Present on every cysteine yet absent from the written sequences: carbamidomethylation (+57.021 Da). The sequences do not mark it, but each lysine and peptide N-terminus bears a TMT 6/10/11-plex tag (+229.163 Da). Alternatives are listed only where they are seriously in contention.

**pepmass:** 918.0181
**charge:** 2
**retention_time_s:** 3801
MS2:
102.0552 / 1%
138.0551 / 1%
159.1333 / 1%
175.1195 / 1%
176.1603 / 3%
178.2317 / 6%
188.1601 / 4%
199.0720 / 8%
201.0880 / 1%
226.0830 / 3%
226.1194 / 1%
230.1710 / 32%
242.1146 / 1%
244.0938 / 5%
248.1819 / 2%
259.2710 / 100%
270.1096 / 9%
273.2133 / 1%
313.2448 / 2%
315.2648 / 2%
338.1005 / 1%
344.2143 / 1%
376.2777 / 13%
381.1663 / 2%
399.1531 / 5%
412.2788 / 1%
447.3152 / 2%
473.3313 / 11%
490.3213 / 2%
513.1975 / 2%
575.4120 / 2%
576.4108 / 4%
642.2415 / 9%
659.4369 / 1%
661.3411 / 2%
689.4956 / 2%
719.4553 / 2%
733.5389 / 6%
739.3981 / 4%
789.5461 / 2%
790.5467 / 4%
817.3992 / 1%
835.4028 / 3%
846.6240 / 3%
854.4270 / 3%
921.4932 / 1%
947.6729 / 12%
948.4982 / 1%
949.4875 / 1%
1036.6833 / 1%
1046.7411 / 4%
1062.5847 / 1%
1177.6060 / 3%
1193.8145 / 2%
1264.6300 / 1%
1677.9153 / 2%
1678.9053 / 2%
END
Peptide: NTSESSLLDSVPK
Estimated confidence: very likely
Molecular formula: C73[13C]8H137N17[15N]2O28; Calculated monoisotopic mass: 1834.0090 Da; Bonds covered: 7 of 12; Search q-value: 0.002; Protein: Uncharacterized protein YabN (yabN, P37556); Protein positions: 352-364; Observed mass: 1834.022 Da; Stretches of unproven order: T2-E4, L8-D9, S10-V11
Annotation: [(376.2777, "y1"), (473.3313, "y2"), (659.4369, "y4"), (344.2143, "b1"), (661.3411, "b4"), (835.4028, "b6"), (948.4982, "b7"), (817.3992, "b6-H2O"), (102.0552, "immonium E"), (230.1710, "tag ion")]

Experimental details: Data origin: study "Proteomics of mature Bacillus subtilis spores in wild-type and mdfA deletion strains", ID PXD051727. The material is from Bacillus subtilis PY79. Recorded for this sample: strain: PY79; material: mature spores; extract: high pH reversed-phase peptide fraction; fraction: 3. The proteins underwent trypsin digestion. Mass spectrometer: Orbitrap Fusion.